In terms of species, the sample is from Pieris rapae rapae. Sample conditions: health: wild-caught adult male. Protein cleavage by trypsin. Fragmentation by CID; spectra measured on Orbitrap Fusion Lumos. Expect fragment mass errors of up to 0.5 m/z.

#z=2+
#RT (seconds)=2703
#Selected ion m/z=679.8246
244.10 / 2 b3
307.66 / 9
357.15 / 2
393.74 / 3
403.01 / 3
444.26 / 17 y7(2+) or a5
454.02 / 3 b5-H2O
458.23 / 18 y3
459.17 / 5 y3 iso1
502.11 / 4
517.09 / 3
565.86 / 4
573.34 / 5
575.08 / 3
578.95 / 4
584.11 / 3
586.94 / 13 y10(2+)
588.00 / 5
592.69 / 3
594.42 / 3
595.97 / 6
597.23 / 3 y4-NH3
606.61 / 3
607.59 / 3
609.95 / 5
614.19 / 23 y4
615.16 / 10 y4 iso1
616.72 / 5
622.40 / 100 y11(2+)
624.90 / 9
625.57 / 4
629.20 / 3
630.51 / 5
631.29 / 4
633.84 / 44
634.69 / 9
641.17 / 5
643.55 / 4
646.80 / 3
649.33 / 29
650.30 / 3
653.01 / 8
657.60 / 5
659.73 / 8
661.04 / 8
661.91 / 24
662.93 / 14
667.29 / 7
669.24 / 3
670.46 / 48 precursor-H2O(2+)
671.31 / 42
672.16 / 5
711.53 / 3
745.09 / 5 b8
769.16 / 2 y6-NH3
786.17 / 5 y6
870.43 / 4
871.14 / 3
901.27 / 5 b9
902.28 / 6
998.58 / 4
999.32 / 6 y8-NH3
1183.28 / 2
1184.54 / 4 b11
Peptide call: DAGVETGDRPWR
Certainty: almost certain
Close rivals: n/a
Modified residues: none; Matched intensity: 44%; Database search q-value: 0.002; Protein: Cytosol aminopeptidase (A0A220K8P1); Residues: 350-361